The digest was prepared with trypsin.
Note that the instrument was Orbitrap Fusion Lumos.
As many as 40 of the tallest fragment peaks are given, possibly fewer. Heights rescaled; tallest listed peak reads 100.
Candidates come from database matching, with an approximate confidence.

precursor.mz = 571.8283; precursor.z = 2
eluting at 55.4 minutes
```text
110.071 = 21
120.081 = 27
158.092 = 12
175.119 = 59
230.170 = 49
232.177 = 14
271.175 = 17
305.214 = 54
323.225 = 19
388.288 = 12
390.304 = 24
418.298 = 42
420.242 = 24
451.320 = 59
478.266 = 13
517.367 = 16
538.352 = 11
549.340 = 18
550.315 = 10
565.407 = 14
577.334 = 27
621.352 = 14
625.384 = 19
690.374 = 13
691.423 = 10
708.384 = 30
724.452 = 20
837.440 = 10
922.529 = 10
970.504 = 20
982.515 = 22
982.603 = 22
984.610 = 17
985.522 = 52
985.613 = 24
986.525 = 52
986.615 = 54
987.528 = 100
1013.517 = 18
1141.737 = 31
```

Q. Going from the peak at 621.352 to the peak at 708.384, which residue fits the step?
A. A difference of 87.032 is observed; it matches serine (S), residue mass 87.032.

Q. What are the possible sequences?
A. [TMTpro]-STGASFIR, high

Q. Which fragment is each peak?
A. imm(F) (120.081), y1-NH3 (158.092), y1 (175.119), y2-NH3 (271.175), cleaved tag (305.214), b3 (550.315), b4 (621.352), b5-H2O (690.374), b5 (708.384), b6-H2O (837.440)

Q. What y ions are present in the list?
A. y1.

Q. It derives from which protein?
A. Unconventional myosin-VI (Myo6, Q64331), residues 660 to 667.

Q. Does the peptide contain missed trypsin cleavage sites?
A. No site was missed.

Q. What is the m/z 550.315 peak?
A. You are looking at b3 at m/z 550.315, which corresponds to the first 3 residues (STG), charge 1+.